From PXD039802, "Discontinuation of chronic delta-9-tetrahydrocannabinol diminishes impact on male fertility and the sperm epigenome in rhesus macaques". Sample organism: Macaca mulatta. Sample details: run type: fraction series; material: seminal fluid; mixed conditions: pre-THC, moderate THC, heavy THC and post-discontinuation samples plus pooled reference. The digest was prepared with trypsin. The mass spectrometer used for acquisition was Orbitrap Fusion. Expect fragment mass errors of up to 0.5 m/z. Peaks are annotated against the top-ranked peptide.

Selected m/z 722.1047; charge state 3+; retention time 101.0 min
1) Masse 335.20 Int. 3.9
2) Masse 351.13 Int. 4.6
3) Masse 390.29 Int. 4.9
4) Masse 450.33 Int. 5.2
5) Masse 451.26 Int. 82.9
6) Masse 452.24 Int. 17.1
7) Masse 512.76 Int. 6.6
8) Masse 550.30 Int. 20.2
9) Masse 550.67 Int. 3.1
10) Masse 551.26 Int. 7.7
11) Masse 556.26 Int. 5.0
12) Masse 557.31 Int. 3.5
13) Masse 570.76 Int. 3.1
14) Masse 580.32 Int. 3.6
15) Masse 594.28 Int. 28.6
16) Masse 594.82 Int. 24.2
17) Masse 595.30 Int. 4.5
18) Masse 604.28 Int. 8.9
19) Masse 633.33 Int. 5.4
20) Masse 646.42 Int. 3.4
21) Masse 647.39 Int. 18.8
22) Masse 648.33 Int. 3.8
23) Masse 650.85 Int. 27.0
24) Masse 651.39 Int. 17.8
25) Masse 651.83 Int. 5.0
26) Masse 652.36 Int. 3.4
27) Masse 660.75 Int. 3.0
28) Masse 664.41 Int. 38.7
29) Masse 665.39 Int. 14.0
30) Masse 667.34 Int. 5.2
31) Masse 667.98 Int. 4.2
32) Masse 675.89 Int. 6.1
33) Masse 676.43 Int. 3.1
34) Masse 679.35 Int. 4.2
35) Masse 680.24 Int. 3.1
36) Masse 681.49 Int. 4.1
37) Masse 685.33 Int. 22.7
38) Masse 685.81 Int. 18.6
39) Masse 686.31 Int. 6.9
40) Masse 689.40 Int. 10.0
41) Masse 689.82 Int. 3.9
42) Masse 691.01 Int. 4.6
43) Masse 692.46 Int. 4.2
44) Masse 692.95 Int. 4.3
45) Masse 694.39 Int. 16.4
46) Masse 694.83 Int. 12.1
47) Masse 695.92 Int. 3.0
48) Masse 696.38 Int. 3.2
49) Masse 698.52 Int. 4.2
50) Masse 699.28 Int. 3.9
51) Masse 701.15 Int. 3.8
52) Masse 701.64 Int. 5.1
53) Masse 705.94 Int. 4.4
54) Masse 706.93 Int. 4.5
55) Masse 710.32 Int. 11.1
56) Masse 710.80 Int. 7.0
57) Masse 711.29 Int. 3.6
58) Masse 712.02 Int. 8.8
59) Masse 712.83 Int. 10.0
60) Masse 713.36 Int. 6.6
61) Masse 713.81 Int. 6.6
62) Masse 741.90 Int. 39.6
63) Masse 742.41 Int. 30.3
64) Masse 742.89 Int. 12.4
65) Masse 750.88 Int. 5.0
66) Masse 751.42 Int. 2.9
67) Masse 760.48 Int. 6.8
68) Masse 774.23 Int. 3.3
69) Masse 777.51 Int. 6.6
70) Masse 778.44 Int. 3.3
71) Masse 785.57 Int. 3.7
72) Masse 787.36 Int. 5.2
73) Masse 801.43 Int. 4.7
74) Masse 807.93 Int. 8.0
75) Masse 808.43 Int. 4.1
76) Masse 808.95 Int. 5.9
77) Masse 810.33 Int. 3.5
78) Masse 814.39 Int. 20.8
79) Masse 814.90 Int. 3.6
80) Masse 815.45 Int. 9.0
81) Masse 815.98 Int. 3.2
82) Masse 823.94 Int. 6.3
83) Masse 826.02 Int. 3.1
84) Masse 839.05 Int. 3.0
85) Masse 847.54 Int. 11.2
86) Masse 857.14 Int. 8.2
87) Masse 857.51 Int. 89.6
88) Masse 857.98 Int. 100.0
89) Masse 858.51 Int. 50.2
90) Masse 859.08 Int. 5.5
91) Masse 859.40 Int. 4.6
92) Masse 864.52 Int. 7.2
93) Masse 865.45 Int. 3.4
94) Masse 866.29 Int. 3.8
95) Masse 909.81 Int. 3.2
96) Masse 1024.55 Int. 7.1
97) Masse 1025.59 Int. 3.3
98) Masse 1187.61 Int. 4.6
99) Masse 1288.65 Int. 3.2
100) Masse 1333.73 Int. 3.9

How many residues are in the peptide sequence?
Peptide length = 14 residues.

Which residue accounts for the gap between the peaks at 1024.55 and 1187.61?
The gap amounts to 163.06; the matching residue is tyrosine (Y) at residue mass 163.06.

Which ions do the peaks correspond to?
451.26 y1, 452.24 y1+i, 550.30 y2, 594.28 b8²⁺, 604.28 b3, 647.39 y3-NH3, 648.33 y3-NH3+i, 650.85 b9²⁺, 664.41 y3, 665.39 y3+i, 675.89 y9²⁺, 685.33 b10-H2O²⁺, 694.39 b10²⁺, 741.90 b11-H2O²⁺, 777.51 y4, 778.44 y4+i, 814.39 b5, 847.54 y5-NH3, 857.98 b13²⁺, 864.52 y5, 865.45 y5+i, 1024.55 b7, 1025.59 b7+i, 1187.61 b8

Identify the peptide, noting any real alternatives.
[+304.2071]-GQNPLPLYLSLNVK[+304.2071]
Match probability: 99%